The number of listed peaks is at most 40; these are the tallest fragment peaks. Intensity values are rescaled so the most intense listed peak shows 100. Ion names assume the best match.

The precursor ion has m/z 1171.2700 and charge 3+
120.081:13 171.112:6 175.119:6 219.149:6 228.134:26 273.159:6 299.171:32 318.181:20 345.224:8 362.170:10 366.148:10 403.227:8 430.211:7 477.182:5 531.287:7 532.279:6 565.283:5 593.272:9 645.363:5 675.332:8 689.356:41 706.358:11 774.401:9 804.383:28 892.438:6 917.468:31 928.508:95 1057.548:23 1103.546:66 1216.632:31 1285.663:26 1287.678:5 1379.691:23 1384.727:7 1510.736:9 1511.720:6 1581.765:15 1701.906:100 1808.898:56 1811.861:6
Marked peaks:
171.112  int GI
175.119  y1
228.134  int QV
299.171  int VQA
345.224  y3
366.148  int AMY
430.211  int VQAM
531.287  y5
689.356  y7
804.383  y8
917.468  y9
1103.546  y10
1216.632  y11
1379.691  y12
1510.736  y13
1581.765  y14
1808.898  y16
Candidate peptides:
1. KGIKQVYM[Oxidation]SLPQGEKVQAMYIWIDGTGEGLR: 0.90
Mods: oxidation on M8
Elemental formula: C157H251N41O46S2
Protein: Glutamine synthetase (GLUL, P15104)
Organism: Homo sapiens

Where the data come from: Material from Homo sapiens was analysed. Fragment ions were generated by HCD.